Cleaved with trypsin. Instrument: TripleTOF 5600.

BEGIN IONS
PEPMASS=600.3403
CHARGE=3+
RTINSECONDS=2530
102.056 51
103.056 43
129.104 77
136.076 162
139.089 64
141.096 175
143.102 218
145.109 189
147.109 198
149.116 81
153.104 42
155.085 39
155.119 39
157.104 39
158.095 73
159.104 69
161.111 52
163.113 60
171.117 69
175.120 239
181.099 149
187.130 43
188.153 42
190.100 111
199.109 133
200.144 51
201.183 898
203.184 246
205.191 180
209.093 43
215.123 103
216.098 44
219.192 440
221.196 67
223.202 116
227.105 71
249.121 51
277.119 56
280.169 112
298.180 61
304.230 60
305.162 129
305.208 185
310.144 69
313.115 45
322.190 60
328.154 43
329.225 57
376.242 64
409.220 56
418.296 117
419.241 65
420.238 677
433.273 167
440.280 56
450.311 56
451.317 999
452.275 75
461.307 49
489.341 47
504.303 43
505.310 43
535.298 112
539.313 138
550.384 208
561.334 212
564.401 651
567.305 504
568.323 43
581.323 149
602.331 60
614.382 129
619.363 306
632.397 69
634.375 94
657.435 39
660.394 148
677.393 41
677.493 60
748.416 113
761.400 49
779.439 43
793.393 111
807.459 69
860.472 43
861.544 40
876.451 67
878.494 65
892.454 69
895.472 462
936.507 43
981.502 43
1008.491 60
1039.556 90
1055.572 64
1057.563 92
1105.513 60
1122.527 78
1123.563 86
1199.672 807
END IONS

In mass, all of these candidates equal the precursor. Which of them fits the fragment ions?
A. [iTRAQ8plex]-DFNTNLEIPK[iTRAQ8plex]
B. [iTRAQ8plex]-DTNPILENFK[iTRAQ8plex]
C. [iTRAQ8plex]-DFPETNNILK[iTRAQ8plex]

It is C, [iTRAQ8plex]-DFPETNNILK[iTRAQ8plex]. Matching the b and y ions to the spectrum gives 3 for A, 2 for B and 8 for C.

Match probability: 99%
Labelled peaks:
451.317,y1 +K[iTRAQ8plex]
564.401,y2 +L
677.493,y3 +I
420.238,b1 +[iTRAQ8plex]-D
567.305,b2 +F
793.393,b4 +PE
1008.491,b6 +TN
1122.527,b7 +N
1105.513,b7-NH3
539.313,a2
102.056,imm E